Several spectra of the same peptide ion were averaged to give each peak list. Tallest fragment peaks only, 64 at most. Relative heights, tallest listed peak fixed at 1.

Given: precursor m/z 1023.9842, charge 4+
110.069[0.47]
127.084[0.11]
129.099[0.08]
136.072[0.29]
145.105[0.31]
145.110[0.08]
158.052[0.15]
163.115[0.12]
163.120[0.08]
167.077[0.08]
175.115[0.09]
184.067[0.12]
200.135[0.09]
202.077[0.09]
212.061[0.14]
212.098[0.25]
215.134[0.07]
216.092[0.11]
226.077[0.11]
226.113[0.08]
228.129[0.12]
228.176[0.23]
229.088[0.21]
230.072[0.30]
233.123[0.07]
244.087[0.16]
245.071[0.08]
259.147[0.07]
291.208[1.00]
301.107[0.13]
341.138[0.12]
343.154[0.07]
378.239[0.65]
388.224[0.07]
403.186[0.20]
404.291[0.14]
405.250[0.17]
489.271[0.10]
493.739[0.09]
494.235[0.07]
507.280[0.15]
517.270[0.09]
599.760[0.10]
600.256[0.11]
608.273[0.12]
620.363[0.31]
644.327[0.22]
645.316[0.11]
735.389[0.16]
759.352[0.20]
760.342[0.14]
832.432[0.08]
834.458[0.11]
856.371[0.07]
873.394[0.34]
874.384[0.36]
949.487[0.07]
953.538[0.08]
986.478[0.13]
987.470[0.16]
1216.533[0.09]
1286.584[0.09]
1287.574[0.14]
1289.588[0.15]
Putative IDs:
1. [+144.1021]-EEIQDNINDAMVPNESNEQDK[+144.1021]AQNEDVDLESK[+144.1021] | 90%
Theoretical neutral mass: 4091.9079 Da
Bonds covered: 14 of 31
Assigned peaks:
  291.208 y1
  378.239 y2
  874.384 b6 13C
  873.394 b6
  145.105 whole tag
  620.363 y4
  644.327 b4
  403.186 b2
  759.352 b5
  735.389 y5
  987.470 b7 13C
  507.280 y3
  1287.574 b10 13C
  986.478 b7
  301.107 internal NDA
  341.138 internal PNE
  834.458 y6
  645.316 internal EQDK[+144.1021]
  489.271 y3-18
  1286.584 b10
  832.432 y12^2+
  343.154 internal DNI
  856.371 b6-17
  949.487 y7

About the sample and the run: Source species: Plasmodium falciparum. Peptide fragmentation: HCD.